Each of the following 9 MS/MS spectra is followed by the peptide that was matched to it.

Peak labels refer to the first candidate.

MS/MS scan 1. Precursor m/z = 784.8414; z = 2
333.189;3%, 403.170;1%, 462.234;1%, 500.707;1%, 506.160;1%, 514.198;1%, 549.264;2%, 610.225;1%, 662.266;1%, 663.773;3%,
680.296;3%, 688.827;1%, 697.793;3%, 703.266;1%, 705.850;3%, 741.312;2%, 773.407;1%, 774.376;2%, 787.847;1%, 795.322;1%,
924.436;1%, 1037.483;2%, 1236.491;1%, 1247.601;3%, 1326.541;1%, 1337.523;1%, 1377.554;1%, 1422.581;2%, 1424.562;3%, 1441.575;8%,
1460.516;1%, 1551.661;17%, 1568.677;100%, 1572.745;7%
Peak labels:
| m/z | ion |
|---|---|
| 1568.677 | precursor |
| 333.189 | y2 |
| 663.773 | y10^2 |
| 680.296 | y5 |
| 549.264 | y4 |
| 1037.483 | y8 |
| 1422.581 | b11 |
| 403.170 | b3 |
| 1326.541 | y10 |
| 514.198 | b4-H2O |
| 462.234 | y3 |
| 610.225 | b10-NH3^2 |
| 703.266 | b11-NH3^2 |
| 795.322 | y6 |
| 1236.491 | b10 |
Leading candidate: KNC(cam)ENKDMSEWK (confidence 90%)
Elemental formula: C64H101N19O23S2; Protein match: Lysozyme-like protein 1 (Lyzl1, Q9CPX3)

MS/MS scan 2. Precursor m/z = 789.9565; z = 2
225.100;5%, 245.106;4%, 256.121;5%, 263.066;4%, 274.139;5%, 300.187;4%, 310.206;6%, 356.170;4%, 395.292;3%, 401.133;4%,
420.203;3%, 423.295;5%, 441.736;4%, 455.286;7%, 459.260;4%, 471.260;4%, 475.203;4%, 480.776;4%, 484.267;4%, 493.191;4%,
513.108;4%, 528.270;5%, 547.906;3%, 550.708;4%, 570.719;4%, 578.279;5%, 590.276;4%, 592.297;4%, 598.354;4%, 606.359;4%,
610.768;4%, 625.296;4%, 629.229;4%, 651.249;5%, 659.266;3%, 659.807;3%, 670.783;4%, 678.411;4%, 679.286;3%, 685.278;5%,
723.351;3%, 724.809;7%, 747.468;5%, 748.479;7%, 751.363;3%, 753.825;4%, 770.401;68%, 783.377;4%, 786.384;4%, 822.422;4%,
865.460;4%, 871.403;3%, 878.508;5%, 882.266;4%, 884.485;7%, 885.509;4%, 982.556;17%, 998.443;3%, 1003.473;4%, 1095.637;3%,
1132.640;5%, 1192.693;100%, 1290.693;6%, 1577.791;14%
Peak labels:
| m/z | ion |
|---|---|
| 1192.693 | y11 |
| 770.401 | y7 |
| 982.556 | y9 |
| 423.295 | int(VLPL) |
| 274.139 | b3 |
| 678.411 | b7-H2O |
| 1095.637 | y10 |
Leading candidate: SSVLPLVLPNLPSDK (confidence 90%)
Elemental formula: C72H123N17O22

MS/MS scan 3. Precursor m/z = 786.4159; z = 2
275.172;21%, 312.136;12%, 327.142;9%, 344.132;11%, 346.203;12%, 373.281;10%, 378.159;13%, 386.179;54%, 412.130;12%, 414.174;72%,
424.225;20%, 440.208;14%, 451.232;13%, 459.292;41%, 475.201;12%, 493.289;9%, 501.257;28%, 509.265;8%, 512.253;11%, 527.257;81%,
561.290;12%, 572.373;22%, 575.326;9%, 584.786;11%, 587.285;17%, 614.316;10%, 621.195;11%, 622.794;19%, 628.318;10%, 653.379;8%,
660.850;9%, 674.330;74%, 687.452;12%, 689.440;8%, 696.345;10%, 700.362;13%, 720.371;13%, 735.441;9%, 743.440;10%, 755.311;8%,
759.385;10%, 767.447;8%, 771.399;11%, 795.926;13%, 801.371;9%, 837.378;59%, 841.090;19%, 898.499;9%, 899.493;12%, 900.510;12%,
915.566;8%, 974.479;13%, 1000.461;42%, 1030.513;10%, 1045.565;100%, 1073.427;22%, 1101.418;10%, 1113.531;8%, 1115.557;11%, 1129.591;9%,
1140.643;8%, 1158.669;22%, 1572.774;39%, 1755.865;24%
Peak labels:
| m/z | ion |
|---|---|
| 1045.565 | y8 |
| 837.378 | b7 |
| 1000.461 | b8 |
| 459.292 | y4 |
| 572.373 | y5 |
| 587.285 | int(FYYL) |
| 735.441 | y6 |
| 898.499 | y7 |
| 1113.531 | b9 |
Leading candidate: KEPDGFYYLAQIK (confidence 90%)
Elemental formula: C75H110N16O21; Protein match: Uncharacterized protein C11orf16 homolog (D7h11orf16, Q9JJR6)

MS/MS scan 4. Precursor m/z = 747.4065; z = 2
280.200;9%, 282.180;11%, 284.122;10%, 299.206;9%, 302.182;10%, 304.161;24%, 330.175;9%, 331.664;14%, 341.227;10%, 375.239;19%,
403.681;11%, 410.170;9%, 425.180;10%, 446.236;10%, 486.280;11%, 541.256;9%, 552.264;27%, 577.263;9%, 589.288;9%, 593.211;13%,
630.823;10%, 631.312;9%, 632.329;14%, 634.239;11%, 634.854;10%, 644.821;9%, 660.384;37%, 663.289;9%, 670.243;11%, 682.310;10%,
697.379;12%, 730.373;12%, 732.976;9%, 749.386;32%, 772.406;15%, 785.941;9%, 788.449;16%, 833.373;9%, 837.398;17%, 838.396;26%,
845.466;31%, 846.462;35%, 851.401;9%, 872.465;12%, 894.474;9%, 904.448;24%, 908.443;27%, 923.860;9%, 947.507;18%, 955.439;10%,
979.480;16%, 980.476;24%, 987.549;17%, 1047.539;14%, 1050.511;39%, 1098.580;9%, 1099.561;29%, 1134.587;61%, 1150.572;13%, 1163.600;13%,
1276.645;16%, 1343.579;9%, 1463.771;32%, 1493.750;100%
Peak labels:
| m/z | ion |
|---|---|
| 1134.587 | y11 |
| 660.384 | y5 |
| 845.466 | y8 |
| 375.239 | y3 |
| 788.449 | y7 |
| 1047.539 | y10 |
Leading candidate: VFLSTTGGAWVISR (confidence 90%)
Elemental formula: C69H108N18O19; Protein match: Flavin-containing monooxygenase 1 (Fmo1, P50285)

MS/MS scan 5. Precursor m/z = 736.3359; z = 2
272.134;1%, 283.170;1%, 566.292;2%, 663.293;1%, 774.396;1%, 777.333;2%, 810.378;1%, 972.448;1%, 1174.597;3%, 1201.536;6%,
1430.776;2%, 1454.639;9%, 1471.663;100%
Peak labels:
| m/z | ion |
|---|---|
| 1471.663 | precursor |
| 566.292 | y4 |
| 777.333 | b6 |
| 272.134 | b2 |
| 972.448 | y7 |
| 663.293 | b5 |
Leading candidate: RDPMYNEYLDR (confidence 90%)
Elemental formula: C63H94N18O21S; Protein match: Golgi to ER traffic protein 4 homolog (Get4, Q9D1H7)

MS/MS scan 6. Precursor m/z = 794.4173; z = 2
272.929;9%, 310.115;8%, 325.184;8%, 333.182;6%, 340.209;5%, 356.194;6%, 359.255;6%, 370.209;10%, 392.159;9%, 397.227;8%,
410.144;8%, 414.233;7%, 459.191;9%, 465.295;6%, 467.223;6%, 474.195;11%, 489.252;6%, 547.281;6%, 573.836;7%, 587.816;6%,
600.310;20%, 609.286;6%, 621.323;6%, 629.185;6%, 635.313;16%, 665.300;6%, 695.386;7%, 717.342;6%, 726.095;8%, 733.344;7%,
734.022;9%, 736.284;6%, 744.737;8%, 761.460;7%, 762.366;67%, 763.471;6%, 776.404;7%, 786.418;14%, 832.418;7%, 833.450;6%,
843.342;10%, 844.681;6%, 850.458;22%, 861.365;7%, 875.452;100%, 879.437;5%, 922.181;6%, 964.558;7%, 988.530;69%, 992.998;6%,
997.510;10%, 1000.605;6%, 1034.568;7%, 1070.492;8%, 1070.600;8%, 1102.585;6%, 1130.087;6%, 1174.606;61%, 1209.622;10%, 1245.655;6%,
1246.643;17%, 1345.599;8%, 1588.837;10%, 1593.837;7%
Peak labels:
| m/z | ion |
|---|---|
| 875.452 | y6 |
| 988.530 | y7 |
| 762.366 | y5 |
| 1174.606 | y8 |
| 600.310 | b6 |
| 1209.622 | b11-H2O |
| 325.184 | b4-H2O |
| 695.386 | b7-H2O |
| 414.233 | b5 |
| 587.816 | y8^2 |
| 547.281 | y3 |
| 1245.655 | y9 |
Leading candidate: AALSAWIIQSWWR (confidence 90%)
Elemental formula: C77H110N20O17; Protein match: IQ motif containing F4 (Iqcf4, Q6P8Y2)

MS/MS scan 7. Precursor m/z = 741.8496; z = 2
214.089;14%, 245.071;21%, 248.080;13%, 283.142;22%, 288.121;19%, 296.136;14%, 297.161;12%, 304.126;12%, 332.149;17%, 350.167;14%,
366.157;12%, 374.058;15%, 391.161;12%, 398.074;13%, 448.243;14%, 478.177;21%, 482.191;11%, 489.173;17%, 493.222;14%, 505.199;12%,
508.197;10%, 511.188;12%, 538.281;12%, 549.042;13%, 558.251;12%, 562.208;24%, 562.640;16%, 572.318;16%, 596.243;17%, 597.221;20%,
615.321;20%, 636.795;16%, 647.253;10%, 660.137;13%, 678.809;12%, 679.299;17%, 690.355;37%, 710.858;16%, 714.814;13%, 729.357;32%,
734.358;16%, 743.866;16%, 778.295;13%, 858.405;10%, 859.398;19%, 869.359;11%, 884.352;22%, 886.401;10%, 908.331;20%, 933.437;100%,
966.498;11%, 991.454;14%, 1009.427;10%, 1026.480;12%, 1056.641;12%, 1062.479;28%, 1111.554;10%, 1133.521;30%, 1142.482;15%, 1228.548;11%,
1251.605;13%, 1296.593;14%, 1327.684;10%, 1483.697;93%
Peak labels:
| m/z | ion |
|---|---|
| 933.437 | y9 |
| 729.357 | y7 |
| 1133.521 | y11 |
| 1062.479 | y10 |
| 859.398 | y8-NH3 |
| 1296.593 | y12 |
| 350.167 | b3 |
| 558.251 | y11-H2O^2 |
| 391.161 | int(FDGA) |
| 869.359 | b8 |
| 858.405 | y8-H2O |
Leading candidate: SVYAEGFDGANPQK (confidence 90%)
Elemental formula: C65H95N17O23; Protein match: Elongator complex protein 4 (Elp4, Q9ER73)

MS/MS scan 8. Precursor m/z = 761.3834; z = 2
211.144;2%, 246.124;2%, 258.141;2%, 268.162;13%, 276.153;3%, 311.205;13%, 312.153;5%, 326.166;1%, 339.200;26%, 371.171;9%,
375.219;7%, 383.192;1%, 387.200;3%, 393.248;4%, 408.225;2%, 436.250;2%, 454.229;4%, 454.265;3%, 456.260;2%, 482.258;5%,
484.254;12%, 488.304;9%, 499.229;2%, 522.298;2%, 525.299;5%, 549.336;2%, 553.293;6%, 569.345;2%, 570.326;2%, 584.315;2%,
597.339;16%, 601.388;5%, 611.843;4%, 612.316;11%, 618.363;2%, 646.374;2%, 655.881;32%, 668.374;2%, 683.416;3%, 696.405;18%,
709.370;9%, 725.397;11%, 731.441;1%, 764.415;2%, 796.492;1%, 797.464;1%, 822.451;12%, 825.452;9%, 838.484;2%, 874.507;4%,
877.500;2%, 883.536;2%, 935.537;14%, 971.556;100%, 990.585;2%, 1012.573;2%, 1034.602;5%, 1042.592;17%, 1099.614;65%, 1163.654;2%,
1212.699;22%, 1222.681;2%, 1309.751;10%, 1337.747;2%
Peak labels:
| m/z | ion |
|---|---|
| 877.500 | y7 |
| 764.415 | y6 |
| 990.585 | y8 |
Leading candidate: AC(cam)ANDLLIDEFLK (confidence 90%)
Elemental formula: C67H108N16O22S; Protein match: Mitogen-activated protein kinase kinase kinase 5 (Map3k5, O35099)

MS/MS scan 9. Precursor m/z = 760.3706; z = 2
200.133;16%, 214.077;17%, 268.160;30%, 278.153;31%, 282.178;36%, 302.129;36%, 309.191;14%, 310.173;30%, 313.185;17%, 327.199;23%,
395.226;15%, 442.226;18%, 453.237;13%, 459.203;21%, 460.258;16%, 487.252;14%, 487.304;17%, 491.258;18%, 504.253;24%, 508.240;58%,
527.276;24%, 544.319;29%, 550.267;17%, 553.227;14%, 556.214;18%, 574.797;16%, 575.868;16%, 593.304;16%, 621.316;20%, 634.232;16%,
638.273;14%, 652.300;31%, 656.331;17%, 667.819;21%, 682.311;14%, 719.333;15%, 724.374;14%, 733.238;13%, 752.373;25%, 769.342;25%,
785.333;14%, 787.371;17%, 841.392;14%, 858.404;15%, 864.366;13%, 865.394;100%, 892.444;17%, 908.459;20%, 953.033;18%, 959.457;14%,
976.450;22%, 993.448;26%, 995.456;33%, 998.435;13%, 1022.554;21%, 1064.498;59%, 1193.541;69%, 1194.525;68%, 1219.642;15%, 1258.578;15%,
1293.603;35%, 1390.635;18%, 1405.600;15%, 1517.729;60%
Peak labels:
| m/z | ion |
|---|---|
| 865.394 | y7 |
| 1193.541 | y10 |
| 1064.498 | y9 |
| 508.240 | y4 |
| 995.456 | b9-NH3 |
| 278.153 | y2 |
| 310.173 | b3-NH3 |
| 993.448 | y8 |
| 527.276 | b5 |
| 327.199 | b3 |
| 459.203 | int(DEIT) |
| 621.316 | y5 |
| 309.191 | b3-H2O |
Leading candidate: NLVEAQDEITEMK (confidence 99%)
Elemental formula: C63H106N16O25S; Protein match: Cilia- and flagella-associated protein 58 (Cfap58, B2RW38)

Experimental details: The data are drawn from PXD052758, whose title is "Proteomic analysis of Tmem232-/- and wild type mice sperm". Sampled organism(s): Mus musculus. Protein digestion was performed with trypsin. The mass spectrometer was timsTOF Pro. Processing: isotope clusters collapsed and converted to charge 1; other peaks left as measured.